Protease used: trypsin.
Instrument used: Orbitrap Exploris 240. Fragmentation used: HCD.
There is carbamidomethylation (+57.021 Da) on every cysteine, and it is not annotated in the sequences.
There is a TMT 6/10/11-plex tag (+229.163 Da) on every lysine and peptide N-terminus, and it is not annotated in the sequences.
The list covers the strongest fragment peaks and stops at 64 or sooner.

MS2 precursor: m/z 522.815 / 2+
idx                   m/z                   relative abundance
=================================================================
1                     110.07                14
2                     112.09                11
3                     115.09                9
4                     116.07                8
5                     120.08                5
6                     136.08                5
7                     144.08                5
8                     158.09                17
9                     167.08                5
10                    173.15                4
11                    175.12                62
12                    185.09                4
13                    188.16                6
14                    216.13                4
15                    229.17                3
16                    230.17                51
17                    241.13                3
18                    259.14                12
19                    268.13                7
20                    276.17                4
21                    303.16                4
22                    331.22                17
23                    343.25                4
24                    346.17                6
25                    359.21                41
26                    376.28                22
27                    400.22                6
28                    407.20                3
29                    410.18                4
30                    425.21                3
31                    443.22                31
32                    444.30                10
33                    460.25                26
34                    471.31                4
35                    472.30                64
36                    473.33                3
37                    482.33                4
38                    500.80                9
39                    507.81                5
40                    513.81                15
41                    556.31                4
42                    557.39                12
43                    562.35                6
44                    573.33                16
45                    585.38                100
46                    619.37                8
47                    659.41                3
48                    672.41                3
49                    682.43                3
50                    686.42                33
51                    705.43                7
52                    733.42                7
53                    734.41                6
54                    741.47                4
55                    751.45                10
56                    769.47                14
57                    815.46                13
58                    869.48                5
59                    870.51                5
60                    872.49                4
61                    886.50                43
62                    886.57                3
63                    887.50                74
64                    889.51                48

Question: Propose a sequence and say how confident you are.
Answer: {"EILPSTR": 0.99}

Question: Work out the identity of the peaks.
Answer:
ion	m/z
immonium R-NH3	112.09
y1-NH3	158.09
internal PS-H2O	167.08
y1	175.12
internal PS	185.09
cleaved tag	230.17
y2-NH3	259.14
y2	276.17
a1	331.22
y3-NH3	346.17
b1	359.21
y4-NH3	443.22
a2	444.30
y4	460.25
b2	472.30
precursor-H2O++	513.81
y5-NH3	556.31
a3	557.39
y5	573.33
b3	585.38
b4	682.43
y6	686.42
a5	741.47
b5-H2O	751.45
b5	769.47
b6	870.51

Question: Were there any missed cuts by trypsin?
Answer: None were missed.

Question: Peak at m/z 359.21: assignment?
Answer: mz=359.21; ion=b1; description=the first residue (E), charge 1+

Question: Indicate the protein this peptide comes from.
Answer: Staphylococcal nuclease domain-containing protein 1 (Snd1, Q78PY7), residues 770 to 776.